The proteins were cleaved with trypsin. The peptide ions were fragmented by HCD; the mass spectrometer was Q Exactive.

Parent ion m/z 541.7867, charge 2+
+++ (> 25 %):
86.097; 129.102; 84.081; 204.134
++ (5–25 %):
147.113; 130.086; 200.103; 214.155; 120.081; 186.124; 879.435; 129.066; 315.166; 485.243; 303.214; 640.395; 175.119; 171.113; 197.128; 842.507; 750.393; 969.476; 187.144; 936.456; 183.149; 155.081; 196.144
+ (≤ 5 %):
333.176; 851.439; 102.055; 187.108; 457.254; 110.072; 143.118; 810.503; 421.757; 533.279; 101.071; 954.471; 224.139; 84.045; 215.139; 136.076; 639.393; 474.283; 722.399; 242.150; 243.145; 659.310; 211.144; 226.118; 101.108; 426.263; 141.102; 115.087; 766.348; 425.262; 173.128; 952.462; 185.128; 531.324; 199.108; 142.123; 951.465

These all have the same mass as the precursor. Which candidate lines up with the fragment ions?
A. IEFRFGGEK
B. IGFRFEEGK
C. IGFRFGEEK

IGFRFEEGK, option B.

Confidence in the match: 0.99
Peak labels:
147.113	y1
204.134	y2
333.176	y3
969.476	y8
485.243	y8++
171.113	b2
474.283	b4
750.393	b6
879.435	b7
936.456	b8
129.102	y1-H2O
130.086	y1-NH3
186.124	y2-H2O
187.108	y2-NH3
315.166	y3-H2O
951.465	y8-H2O
457.254	b4-NH3
143.118	a2
722.399	a6
851.439	a7
84.045	imm(E-H2O)
84.081	imm(K-NH3)
86.097	imm(L/I)
101.108	imm(K)
102.055	imm(E)
120.081	imm(F)
952.462	y8-H2O 13C